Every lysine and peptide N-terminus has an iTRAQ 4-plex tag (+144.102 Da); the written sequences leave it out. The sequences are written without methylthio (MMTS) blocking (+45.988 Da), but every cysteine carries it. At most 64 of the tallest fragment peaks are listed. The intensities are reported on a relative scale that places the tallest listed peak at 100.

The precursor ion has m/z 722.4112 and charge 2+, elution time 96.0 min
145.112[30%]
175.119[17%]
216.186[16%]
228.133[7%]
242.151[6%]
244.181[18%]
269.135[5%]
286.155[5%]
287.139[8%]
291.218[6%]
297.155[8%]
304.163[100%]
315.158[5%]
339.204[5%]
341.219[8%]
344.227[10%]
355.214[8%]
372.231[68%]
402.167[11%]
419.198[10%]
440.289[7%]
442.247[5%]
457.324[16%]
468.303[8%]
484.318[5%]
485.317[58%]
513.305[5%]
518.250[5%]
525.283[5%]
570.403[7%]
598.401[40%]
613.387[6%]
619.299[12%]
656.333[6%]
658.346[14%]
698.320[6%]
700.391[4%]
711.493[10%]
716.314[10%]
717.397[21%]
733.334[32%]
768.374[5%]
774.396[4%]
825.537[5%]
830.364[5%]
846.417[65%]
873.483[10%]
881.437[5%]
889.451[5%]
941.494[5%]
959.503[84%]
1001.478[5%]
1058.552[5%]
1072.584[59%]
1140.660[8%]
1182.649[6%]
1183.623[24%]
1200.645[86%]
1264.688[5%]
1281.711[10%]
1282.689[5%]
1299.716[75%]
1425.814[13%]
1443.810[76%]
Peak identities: 175.119 -> y1; 304.163 -> y2; 518.250 -> y4; 619.299 -> y5; 733.334 -> y6; 846.417 -> y7; 959.503 -> y8; 1072.584 -> y9; 1200.645 -> y10; 244.181 -> b1; 372.231 -> b2; 485.317 -> b3; 598.401 -> b4; 711.493 -> b5; 825.537 -> b6; 1140.660 -> b9; 286.155 -> y2-H2O; 287.139 -> y2-NH3; 402.167 -> y3-NH3; 716.314 -> y6-NH3; 941.494 -> y8-H2O; 1182.649 -> y10-H2O; 1183.623 -> y10-NH3; 355.214 -> b2-NH3; 216.186 -> a1; 457.324 -> a3; 570.403 -> a4; 1443.810 -> precursor; 228.133 -> int(IN)
Putative IDs:
* VQIIINTVDER (0.99)
Modified residues: only the fixed ones
Molecular formula: C60[13C]3H110N17[15N]O20
Error: -9.4 ppm
Share of listed intensity explained: 72%
Cleavages seen: 9 of 10
Source protein: Carbamoyl phosphate synthase large chain (carB, A0A2W1K5Q4)
Residues the ladder does not order: V8-D9

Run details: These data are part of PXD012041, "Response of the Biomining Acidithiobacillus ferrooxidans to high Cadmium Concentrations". Material from Acidithiobacillus ferrooxidans ATCC 53993 was analysed. The sample: strain: ATCC 53993; material: cells; itraq mix: control (114), adapted to 100 mM CdSO4 (115), 60 min shock in 75 mM CdSO4 (116). The proteins were cleaved with trypsin. Instrument: TripleTOF 5600.